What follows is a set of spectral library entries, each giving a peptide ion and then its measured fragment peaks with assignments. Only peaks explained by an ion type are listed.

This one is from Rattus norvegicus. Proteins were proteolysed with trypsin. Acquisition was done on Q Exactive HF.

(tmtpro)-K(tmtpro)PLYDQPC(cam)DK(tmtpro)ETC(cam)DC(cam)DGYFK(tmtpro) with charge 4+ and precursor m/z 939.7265
136.076 (9) imm. Y
305.215 (29) whole tag
451.320 (56) y1
555.863 (8) b4++
598.389 (29) y2
709.521 (13) a1
737.517 (68) b1
818.473 (40) y4
947.653 (13) b3
1093.526 (18) y6
1225.744 (100) b5
1325.806 (9) a6
1353.803 (59) b6
1469.629 (11) y9
2030.980 (20) y11
How sure: very high, 99%